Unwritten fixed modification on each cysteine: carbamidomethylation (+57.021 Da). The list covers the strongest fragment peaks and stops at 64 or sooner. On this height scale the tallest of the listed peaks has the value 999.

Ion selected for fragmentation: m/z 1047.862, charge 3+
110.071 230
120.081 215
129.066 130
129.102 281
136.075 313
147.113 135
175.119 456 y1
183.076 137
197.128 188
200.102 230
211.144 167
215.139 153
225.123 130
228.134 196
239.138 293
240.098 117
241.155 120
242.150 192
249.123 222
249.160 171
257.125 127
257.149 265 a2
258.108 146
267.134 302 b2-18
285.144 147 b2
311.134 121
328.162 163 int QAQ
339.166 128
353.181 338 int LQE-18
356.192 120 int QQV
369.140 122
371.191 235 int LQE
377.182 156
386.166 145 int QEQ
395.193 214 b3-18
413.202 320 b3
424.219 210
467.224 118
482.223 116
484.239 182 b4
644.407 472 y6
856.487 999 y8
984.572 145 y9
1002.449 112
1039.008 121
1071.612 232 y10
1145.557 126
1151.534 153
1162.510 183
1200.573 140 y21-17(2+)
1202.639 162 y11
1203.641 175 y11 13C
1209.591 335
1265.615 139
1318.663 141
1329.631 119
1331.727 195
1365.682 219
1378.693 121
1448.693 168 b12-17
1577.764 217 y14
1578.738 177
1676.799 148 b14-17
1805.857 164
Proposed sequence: [Acetyl]-ELQAQLQEQQVQVEMDMSKPDLTAALR (90%)
Molecular formula: C132H221N37O47S2
Calculated monoisotopic mass: 3140.5482 Da
Matched intensity: 44%
Backbone bonds with an ion: 10 of 26
From protein: Desmin (DES, P17661)
Residues: 249-275
Measured neutral mass: 3140.564 Da

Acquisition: Sample organism: Homo sapiens. Recorded for this sample: clinical group: histologically normal; time: adult; material: heart; extract: SDS-PAGE gel protein fractionation; method: gel fractionation, LTQ Orbitrap Elite; fraction: 12. Digest: trypsin. Tandem mass spectra were obtained by HCD.